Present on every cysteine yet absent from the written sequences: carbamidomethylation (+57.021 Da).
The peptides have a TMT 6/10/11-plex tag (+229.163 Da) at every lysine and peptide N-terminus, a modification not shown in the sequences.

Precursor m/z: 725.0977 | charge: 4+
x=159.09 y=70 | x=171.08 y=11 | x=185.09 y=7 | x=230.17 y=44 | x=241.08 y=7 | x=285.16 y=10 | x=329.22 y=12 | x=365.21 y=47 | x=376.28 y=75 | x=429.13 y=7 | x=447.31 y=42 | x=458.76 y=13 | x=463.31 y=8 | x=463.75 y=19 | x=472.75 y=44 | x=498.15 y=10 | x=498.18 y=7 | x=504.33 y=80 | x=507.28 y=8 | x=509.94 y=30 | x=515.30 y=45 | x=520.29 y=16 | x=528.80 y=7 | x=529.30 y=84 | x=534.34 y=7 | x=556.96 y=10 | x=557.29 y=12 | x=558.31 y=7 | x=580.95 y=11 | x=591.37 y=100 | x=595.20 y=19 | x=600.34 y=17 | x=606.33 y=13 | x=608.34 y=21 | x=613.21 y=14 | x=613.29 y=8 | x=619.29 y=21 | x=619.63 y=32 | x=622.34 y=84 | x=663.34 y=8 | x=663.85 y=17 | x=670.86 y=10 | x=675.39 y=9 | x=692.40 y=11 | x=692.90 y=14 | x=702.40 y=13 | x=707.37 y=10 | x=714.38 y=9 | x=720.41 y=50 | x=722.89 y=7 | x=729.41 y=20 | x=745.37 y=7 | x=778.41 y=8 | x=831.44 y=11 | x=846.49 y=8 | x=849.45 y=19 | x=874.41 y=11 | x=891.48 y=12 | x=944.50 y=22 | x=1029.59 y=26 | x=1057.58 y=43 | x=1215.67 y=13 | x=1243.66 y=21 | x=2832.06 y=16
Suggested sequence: RVEDQSIWPSM[Oxidation]DDDEEESGAK
Probability: 0.90
Molecular formula: C115[13C]8H191N29[15N]2O47S
Theoretical neutral mass: 2896.3438 Da
Backbone bonds with an ion: 12 of 20
Protein match: Transmembrane protein 115 (TMEM115, Q12893)
Protein's organism: Homo sapiens
Labelled peaks: imm. W (159.09); int. PS (185.09); intact tag (230.17); b4²⁺ (365.21); y1 (376.28); y2 (447.31); b6-H2O²⁺ (463.75); b6²⁺ (472.75); y3 (504.33); b7-H2O²⁺ (520.29); b7²⁺ (529.30); y4 (591.37); b8²⁺ (622.34); b9²⁺ (670.86); y5-H2O (702.40); b10²⁺ (714.38); y5 (720.41); b4 (729.41); y6-H2O (831.44); y6 (849.45); b6 (944.50); a7 (1029.59); b7 (1057.58); a8 (1215.67); b8 (1243.66)

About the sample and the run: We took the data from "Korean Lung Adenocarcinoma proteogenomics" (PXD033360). Sample from Homo sapiens. Sample conditions: material: lung tissue; clinical group: never-smoker lung adenocarcinoma without EGFR or ALK alteration; extract: tryptic peptides, high-pH reversed-phase fraction, global proteome; fraction: 14. Enzyme used for proteolysis: trypsin. Instrument used: Q Exactive. Fragmentation used: HCD.